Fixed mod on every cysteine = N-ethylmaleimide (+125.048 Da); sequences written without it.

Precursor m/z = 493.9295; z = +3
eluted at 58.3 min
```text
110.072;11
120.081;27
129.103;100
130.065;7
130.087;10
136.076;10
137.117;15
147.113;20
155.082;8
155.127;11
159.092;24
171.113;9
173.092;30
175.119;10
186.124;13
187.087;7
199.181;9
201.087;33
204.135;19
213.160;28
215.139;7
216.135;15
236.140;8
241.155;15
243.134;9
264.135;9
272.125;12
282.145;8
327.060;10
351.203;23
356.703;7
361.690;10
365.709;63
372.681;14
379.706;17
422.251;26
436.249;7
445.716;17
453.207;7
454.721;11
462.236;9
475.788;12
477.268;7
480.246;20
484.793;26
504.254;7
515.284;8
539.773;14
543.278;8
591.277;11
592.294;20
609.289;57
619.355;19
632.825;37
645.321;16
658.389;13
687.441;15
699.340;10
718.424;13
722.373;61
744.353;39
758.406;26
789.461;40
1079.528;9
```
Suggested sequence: SKGKDEILEEFGK
Probability: 99%
Next best: none in contention
Modifications: none | Chemical formula: C65H106N16O23 | Theoretical neutral mass: 1478.7617 Da | Matched intensity: 42% | Bond coverage: 9 of 12 | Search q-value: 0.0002 | Measured neutral mass: 1478.767 Da
Fragment matches:
147.11 → y1+
204.14 → y2+
351.20 → y3+
480.25 → y4+
609.29 → y5+
722.37 → y6+
361.69 → y6++
1079.53 → y9+
632.83 → y11++
216.14 → b2+
645.32 → b6+
758.41 → b7+
379.71 → b7++
436.25 → b8++
129.10 → y1-H2O+
130.09 → y1-NH3+
186.12 → y2-H2O+
462.24 → y4-H2O+
591.28 → y5-H2O+
120.08 → Imm-F

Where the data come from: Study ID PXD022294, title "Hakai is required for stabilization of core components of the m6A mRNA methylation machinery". Organism(s): Drosophila melanogaster. Conditions of this sample: strain: S2R+; material: cells; silac mix: Hakai knockdown (heavy) vs lacZ control knockdown (light), forward. Cleaved with trypsin. The fragmentation method was HCD, and the measurements were made on Q Exactive Plus.